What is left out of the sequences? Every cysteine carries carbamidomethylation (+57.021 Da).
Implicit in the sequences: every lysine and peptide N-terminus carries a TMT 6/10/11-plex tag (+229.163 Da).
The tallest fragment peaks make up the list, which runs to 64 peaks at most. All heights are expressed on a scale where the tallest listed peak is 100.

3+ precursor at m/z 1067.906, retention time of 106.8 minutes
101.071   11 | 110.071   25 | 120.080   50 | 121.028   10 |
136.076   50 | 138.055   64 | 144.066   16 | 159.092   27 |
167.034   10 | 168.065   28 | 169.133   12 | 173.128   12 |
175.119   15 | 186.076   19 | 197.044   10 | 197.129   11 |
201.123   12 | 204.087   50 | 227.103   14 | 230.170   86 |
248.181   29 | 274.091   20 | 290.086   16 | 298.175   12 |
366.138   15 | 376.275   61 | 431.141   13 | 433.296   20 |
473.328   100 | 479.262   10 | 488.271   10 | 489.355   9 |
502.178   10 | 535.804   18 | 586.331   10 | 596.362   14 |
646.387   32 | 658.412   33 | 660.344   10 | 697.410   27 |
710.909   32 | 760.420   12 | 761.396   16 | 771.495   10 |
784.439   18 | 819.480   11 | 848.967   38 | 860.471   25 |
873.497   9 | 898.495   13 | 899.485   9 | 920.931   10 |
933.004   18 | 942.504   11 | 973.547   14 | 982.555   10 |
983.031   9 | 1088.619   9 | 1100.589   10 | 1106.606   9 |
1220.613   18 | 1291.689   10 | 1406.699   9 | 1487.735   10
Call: KISFLEDEFEVSVCSLYTYGK (0.99)
Elemental formula: C139[13C]12H232N27[15N]3O43S
Monoisotopic mass: 3200.6924 Da
Share of listed intensity explained: 41%
Cleavages seen: 13 of 20
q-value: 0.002
Measured neutral mass: 3200.696 Da
Fragment matches: 120.080 immonium F; 136.076 immonium Y; 230.170 cleaved tag; 376.275 y1; 433.296 y2; 596.362 y3; 646.387 b7++; 660.344 y9++; 697.410 y4; 710.909 b8++; 784.439 b9++; 848.967 b10++; 860.471 y5; 898.495 b11++; 933.004 b12-H2O++; 973.547 y6; 982.555 b13-H2O++; 983.031 b13-NH3++; 1220.613 y8; 1406.699 y10

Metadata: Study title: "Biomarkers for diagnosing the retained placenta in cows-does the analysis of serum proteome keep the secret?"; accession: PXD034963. Sample source (organism): Bos taurus. Experimental condition: material: serum; time: 12-24 h after calving; mixed groups: retained placenta and physiologic puerperium samples plus pooled internal standard. The protein sample was treated with trypsin for digestion. Spectrometer: Q Exactive.